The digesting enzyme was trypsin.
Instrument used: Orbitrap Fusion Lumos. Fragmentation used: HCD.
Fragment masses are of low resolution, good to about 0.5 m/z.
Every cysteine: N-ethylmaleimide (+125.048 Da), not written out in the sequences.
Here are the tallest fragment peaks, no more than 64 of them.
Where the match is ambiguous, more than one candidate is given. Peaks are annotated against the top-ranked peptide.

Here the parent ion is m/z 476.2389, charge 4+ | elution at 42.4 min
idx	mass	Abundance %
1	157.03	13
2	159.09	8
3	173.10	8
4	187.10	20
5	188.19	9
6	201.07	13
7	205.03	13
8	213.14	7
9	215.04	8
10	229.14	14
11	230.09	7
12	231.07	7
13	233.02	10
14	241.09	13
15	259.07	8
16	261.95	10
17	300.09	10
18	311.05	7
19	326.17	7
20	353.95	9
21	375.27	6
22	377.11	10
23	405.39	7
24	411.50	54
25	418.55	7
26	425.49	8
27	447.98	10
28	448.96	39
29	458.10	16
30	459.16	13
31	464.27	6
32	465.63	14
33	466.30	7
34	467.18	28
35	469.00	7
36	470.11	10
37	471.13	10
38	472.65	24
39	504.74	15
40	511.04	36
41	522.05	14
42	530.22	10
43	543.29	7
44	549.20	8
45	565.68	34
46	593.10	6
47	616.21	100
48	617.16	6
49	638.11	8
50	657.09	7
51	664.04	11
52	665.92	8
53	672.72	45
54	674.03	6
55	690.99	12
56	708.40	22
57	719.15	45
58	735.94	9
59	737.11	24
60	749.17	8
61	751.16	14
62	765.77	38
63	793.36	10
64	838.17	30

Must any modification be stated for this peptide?
None.

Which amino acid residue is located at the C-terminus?
Arginine, symbol R.

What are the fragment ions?
m/z 157.03: y1-H2O
m/z 213.14: y3++
m/z 231.07: a2
m/z 241.09: b2-H2O
m/z 259.07: b2
m/z 261.95: y4++
m/z 311.05: y8+++
m/z 411.50: y11+++
m/z 448.96: y12+++
m/z 465.63: y8++
m/z 530.22: y9++ or a5
m/z 565.68: y10++
m/z 616.21: y11++
m/z 672.72: y12++
m/z 690.99: b13++
m/z 708.40: y13++
m/z 793.36: y7

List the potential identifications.
EEVEALTAEHAEAPHLR (very strong)

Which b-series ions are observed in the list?
b2 and b13.

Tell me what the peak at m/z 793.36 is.
Assignment for m/z 793.36: y7, i.e. the last 7 residues (AEAPHLR), charge 1+.

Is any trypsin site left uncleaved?
It has none.